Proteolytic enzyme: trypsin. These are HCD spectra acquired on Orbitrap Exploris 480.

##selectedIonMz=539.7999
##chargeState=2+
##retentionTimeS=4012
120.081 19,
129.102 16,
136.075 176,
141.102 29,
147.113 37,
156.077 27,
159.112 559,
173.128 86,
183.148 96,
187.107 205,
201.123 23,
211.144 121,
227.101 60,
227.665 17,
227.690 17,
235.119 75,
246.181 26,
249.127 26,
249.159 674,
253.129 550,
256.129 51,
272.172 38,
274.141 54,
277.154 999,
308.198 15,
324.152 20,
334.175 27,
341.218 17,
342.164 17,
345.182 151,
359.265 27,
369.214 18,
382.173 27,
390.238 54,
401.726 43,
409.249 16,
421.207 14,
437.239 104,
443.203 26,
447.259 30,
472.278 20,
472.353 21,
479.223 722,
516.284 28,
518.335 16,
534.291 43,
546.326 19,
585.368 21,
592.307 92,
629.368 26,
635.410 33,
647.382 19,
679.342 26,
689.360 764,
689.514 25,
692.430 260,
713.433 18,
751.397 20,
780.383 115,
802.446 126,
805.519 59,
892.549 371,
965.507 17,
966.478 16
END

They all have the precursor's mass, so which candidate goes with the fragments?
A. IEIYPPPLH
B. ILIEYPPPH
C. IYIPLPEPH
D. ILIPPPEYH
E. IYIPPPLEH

Final answer: C, IYIPLPEPH. b and y ions matched in the spectrum: 2 for A, 3 for B, 12 for C, 2 for D and 9 for E.

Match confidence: near certain, 99%
Identified fragments: b2 (277.154); y6 (689.360); y4 (479.223); a2 (249.159); y2 (253.129); imm(Y) (136.075); y6^2 (345.182); y7 (802.446); internal-IP (211.144); internal-PLPE (437.239); internal-IP-CO (183.148); y5 (592.307); y2-H2O (235.119); internal-PE (227.101); b3 (390.238); internal-PLPEP (534.291); y7^2 (401.726); y1 (156.077); y3 (382.173); internal-PEP (324.152); y8 (965.507); internal-PLP (308.198)